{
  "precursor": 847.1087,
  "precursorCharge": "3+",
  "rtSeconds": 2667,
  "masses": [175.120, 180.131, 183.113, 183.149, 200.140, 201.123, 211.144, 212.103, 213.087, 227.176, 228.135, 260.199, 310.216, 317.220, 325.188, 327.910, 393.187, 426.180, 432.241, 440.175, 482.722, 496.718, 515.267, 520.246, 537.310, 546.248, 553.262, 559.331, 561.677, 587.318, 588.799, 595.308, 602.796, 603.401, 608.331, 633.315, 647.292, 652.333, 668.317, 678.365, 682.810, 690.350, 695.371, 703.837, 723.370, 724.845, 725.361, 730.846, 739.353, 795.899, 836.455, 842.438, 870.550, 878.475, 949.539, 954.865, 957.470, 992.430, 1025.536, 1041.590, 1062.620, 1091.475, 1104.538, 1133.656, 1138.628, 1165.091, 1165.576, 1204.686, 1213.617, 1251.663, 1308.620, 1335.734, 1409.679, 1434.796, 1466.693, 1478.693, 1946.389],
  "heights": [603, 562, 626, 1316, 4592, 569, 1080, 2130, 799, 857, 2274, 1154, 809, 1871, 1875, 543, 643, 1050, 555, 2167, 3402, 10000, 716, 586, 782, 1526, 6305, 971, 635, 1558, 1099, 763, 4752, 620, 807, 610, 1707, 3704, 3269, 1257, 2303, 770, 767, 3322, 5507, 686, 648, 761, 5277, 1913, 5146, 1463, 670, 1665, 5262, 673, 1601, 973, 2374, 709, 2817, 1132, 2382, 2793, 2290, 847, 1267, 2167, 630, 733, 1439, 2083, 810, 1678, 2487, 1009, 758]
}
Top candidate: LPDC(+57.02)ANSPHLVMAAIILAGYDGIK (0.99)
Modified residues: carbamidomethylation on C4; Theoretical neutral mass: 2538.2975 Da; Precursor error: +2.7 ppm; Intensity explained: 55%; Bond coverage: 16 of 23; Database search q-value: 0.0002; Observed mass: 2538.304 Da; Order not shown by the fragments: D3-H9, I23-K24
Ions assigned: y2 (260.199), y3 (317.220), y4 (432.241), y5 (595.308), y6 (652.333), y7 (723.370), y8 (836.455), y9 (949.539), y10 (1062.620), y11 (1133.656), y12 (1204.686), y13 (1335.734), y14 (1434.796), y22 2+ (1165.091), y23 2+ (1213.617), b2 (211.144), b9 (992.430), b9 2+ (496.718), b10 2+ (553.262), b11 2+ (602.796), b12 2+ (668.317), b13 2+ (703.837), b14 2+ (739.353), b15 2+ (795.899), b14-NH3 2+ (730.846), a2 (183.149), int PD (213.087), int II (227.176)
Probable co-eluting peptide: NLGTGFFDFSNSLFK [z=2] - b2 (228.135), y6 (695.371), y7 (842.438), y8 (957.470), y9 (1104.538), y12 (1409.679), y13 (1466.693)

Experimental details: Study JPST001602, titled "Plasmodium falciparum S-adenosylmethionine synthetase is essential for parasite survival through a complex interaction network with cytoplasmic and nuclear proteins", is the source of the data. Sample details: organism: Plasmodium falciparum; strain: NF54; extract: streptavidin pull-down of biotinylated proteins; method: nanoLC-MS/MS Orbitrap Exploris 480 DDA positive mode. Digested with trypsin. The method of fragmentation was HCD.